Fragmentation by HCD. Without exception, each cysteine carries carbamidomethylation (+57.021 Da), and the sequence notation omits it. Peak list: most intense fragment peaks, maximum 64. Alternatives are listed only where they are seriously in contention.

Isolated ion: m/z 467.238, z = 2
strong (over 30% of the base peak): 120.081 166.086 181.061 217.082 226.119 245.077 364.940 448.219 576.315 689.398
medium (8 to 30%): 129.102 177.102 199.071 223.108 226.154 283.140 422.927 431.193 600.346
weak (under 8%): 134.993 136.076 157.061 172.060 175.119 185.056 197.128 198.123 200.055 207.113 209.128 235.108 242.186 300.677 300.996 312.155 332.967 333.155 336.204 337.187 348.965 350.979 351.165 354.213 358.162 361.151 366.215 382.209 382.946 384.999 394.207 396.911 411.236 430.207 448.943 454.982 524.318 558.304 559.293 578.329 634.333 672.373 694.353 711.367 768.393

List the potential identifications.
DEIKPQGF
How sure: very strong

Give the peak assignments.
120.08 = imm(F), 166.09 = y1, 198.12 = internal PQ-CO, 217.08 = a2, 223.11 = y2, 226.12 = internal PQ, 226.15 = internal KP, 242.19 = internal IK, 245.08 = b2, 283.14 = internal PQG, 333.16 = y3-H2O, 351.17 = y3, 354.21 = internal KPQ, 358.16 = b3, 411.24 = internal KPQG, 430.21 = y4-H2O, 431.19 = y4-NH3, 448.22 = y4, 559.29 = y5-NH3, 576.32 = y5, 672.37 = y6-NH3, 689.40 = y6, 711.37 = b6, 768.39 = b7

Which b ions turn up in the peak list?
b2, b3, b6 and b7.

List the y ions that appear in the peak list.
y1, y2, y3, y4, y5 and y6.

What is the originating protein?
Rho GTPase-activating protein 22 (ARHGAP22, Q7Z5H3), residues 73 to 80.

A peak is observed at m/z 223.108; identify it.
m/z 223.108 = y2; the last 2 residues (GF), charge 1+.